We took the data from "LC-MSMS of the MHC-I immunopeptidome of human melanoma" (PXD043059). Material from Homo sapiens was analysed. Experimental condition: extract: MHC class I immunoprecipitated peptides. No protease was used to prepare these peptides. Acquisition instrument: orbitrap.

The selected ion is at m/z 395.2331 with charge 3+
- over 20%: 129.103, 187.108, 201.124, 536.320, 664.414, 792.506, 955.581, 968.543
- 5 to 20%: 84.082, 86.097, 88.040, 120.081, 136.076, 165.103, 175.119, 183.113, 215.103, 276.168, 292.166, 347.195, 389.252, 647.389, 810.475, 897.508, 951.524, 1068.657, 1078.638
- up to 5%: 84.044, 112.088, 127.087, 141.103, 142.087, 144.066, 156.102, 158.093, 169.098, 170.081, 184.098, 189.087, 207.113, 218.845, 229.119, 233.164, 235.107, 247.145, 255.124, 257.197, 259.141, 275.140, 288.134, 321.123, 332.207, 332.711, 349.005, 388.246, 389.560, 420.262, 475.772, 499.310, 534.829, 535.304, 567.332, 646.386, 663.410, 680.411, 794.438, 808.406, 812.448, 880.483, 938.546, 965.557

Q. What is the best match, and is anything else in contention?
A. DIYKKFLTR
Posterior probability: 99%
Runners-up: none found

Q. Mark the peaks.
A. 84.082 [Imm-K-NH3] | 86.097 [Imm-L/I] | 88.040 [a1] | 112.088 [Imm-R-NH3] | 120.081 [Imm-F] | 136.076 [Imm-Y] | 158.093 [y1-NH3] | 175.119 [y1] | 201.124 [a2] | 229.119 [b2] | 257.197 [int(KK)] | 259.141 [y2-NH3] | 276.168 [y2] | 292.166 [int(YK)] | 332.711 [y5++] | 388.246 [y6-NH3++] | 389.252 [y3] | 389.560 [prec-NH3+++] | 420.262 [int(YKK)] | 534.829 [y8++] | 536.320 [y4] | 567.332 [int(YKKF)] | 647.389 [y5-NH3] | 664.414 [y5] | 792.506 [y6] | 938.546 [y7-NH3] | 955.581 [y7] | 1068.657 [y8]